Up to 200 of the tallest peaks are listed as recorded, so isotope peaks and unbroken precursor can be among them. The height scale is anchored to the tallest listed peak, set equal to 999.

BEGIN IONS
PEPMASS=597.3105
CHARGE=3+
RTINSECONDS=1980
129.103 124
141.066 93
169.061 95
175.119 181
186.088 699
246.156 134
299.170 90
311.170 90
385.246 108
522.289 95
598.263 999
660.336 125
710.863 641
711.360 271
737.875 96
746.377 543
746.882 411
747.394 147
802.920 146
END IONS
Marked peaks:
b2	186.088
y12++	710.863
y13++	746.377
y13++ isotope	746.882
y12++ isotope	711.360
y1	175.119
y14++	802.920
y2	246.156
y11++	660.336
y13-NH3++	737.875
y9++	522.289
b2-NH3	169.061
b3	299.170
Best hit: ANLATFEAQRAEIEAR
Confidence: 0.90
Other possibilities: n/a
Modified residues: none
Explained intensity: 69%
Cleavages seen: 7 of 15
Species: Caulobacter vibrioides

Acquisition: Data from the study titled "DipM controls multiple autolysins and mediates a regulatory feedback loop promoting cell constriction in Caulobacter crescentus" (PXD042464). The sample analysed here came from Caulobacter vibrioides. Sample details: strain: NA1000 derivative; material: cells; extract: anti-FLAG co-immunoprecipitation after formaldehyde crosslinking. The proteins had been digested by trypsin. How were the spectra acquired? On Q Exactive Plus, using HCD.